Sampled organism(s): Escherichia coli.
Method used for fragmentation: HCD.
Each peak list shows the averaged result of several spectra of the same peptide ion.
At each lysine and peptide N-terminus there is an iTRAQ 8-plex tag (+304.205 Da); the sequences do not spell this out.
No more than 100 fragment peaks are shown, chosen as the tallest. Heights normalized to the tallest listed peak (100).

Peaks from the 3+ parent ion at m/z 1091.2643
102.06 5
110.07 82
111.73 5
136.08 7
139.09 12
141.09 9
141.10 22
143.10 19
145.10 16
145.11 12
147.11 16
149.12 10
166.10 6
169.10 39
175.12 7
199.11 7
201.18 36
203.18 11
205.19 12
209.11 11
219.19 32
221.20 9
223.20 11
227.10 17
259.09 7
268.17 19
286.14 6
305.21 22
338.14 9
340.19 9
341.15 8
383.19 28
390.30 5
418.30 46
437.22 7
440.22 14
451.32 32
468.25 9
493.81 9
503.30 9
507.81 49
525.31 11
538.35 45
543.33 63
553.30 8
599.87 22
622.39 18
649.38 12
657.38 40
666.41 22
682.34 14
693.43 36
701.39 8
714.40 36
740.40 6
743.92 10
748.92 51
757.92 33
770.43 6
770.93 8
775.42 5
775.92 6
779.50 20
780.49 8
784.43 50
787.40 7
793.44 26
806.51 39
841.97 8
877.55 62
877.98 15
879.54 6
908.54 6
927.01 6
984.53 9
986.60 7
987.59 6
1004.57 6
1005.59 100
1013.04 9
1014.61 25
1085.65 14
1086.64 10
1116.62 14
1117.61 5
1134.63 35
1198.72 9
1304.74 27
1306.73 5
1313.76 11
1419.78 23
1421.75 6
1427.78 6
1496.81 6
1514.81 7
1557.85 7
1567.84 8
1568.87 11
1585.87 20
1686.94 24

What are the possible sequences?
LGFAIAHALDNSAPAVDGIEPELQSK [0.99]

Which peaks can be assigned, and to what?
1005.59	y6
110.07	immonium H
543.33	b8 2+
877.55	b6
748.92	b12-H2O 2+
784.43	b13-H2O 2+
507.81	b7 2+
418.30	b1
538.35	y2
657.38	b10 2+
806.51	b5
169.10	AP internal
714.40	b11 2+
693.43	b4
1134.63	y7
757.92	b12 2+
451.32	y1
383.19	PAVD internal
1304.74	y9
793.44	b13 2+
1014.61	b7
1686.94	y13
1419.78	y10
599.87	b9 2+
141.10	AP-CO internal
305.21	cleaved tag
666.41	y3
779.50	y4
1585.87	b13
268.17	PAV internal
622.39	b3
227.10	EP internal
1085.65	b8
440.22	PAVDG internal
1116.62	y7-H2O
649.38	y3-NH3
1568.87	b13-NH3
1313.76	b10
209.11	AH internal
1086.64	b8 M+1
468.25	PELQ internal
503.30	y6 2+
340.19	IEP internal
984.53	b17 2+
1198.72	b9
1013.04	b18 2+
701.39	y10-H2O 2+
1567.84	b13-H2O
841.97	b14 2+
553.30	PAVDGI internal
437.22	HALD internal
986.60	a7
199.11	EP-CO internal
1496.81	b12-H2O
908.54	y5
1427.78	b11
927.01	b16 2+
286.14	AVD internal
987.59	y6-H2O
390.30	a1
1117.61	y7-NH3
102.06	immonium E

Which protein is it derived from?
NADH-quinone oxidoreductase subunit G (nuoG, P33602), residues 457 to 482.

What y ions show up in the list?
y1, y2, y3, y4, y5, y6, y7, y9, y10 and y13.